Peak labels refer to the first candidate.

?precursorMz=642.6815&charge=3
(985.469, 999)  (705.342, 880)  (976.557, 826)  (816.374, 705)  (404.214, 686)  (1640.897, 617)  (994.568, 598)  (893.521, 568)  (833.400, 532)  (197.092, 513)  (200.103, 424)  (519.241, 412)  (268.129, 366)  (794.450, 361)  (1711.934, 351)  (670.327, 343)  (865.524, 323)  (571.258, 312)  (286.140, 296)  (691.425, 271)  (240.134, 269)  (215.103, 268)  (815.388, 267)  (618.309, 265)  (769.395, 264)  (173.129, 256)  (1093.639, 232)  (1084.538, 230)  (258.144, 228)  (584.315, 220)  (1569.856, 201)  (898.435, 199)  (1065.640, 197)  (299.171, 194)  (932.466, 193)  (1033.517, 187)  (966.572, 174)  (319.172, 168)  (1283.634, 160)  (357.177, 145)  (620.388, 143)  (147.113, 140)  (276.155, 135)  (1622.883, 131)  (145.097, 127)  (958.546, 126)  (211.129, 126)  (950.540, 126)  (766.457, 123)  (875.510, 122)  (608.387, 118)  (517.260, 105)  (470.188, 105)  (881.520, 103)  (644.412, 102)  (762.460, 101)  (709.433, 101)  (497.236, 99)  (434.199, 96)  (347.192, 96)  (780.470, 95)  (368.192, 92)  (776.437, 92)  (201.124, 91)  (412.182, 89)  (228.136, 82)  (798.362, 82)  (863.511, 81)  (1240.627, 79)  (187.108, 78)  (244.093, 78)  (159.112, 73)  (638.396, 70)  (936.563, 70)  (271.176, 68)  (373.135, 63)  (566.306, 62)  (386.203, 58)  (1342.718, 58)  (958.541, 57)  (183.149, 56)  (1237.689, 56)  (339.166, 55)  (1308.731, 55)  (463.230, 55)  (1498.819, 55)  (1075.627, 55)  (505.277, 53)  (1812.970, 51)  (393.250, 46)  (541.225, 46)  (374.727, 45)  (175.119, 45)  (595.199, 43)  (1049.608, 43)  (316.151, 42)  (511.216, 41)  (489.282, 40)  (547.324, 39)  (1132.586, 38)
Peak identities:
y1	147.113
internal VT-CO	173.129
a2	187.108
b2-H2O	197.092
internal VT	201.124
b2	215.103
internal VQ	228.136
internal DGA	244.093
a3	258.144
b3-H2O	268.129
y2	276.155
b3	286.140
b4-H2O	339.166
y3	347.192
b4	357.177
internal DGAE	373.135
y4-H2O	386.203
y4	404.214
y10^2	517.260
y5	519.241
b11^2	547.324
b6-H2O	566.306
b6	584.315
y6	618.309
y7	705.342
a8	766.457
b8-H2O	776.437
b8	794.450
y8-H2O	815.388
y8-NH3	816.374
y8	833.400
a9	865.524
b9-H2O	875.510
b9	893.521
y9	932.466
a10	966.572
b10-H2O	976.557
b10	994.568
y10	1033.517
a11	1065.640
b11-H2O	1075.627
b11	1093.639
y11	1132.586
b13	1308.731
y13	1342.718
y14	1498.819
y15	1569.856
y16-H2O	1622.883
y16	1640.897
y17	1711.934
y18	1812.970
Candidate sequences:
  [Acetyl]-ATAAARPLVTVQSVDGAEK (confidence 99%)
PTMs: acetylation on the N-terminus
Monoisotopic mass: 1925.0218 Da
Bond coverage: 17 of 18
Protein match: Large ribosomal subunit protein uL4 C-terminal domain-containing protein (LOC112275957, A9RI50)
Position in protein: 2-20

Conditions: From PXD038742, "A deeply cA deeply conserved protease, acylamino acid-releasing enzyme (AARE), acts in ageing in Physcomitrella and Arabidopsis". Experimental condition: organism: Physcomitrella patens. The proteins underwent trypsin digestion. Analysis was carried out on Q Exactive.